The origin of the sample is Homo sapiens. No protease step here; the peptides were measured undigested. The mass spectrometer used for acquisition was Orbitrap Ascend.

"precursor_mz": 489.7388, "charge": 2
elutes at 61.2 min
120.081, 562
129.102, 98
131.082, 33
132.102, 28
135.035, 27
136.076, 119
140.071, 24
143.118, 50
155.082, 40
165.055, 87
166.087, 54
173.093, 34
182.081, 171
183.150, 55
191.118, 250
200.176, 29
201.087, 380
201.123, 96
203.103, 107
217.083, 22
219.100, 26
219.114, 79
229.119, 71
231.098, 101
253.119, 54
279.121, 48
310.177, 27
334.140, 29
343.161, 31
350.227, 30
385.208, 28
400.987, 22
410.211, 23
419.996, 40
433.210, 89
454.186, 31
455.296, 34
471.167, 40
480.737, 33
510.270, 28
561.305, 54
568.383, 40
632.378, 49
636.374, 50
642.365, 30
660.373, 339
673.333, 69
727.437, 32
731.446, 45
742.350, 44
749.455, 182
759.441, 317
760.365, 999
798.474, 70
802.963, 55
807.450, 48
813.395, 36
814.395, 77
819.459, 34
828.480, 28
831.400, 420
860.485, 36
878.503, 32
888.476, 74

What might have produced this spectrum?
FASYRTSF
Confidence: secure, 99%

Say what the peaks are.
- immonium F, 120.081
- immonium Y, 136.076
- y(1), 166.087
- a(2), 191.118
- b(2), 219.114
- y(2), 253.119
- parent-H2O++, 480.737
- y(4), 510.270
- y(5), 673.333
- y(6)-H2O, 742.350
- y(6), 760.365
- b(7), 813.395
- y(7), 831.400
Looks chimeric with: TEIKVGVAY (2+), giving y(1) 182.081, b(2) 231.098, y(6) 636.374, b(7) 727.437, y(7) 749.455, b(8) 798.474, y(8) 878.503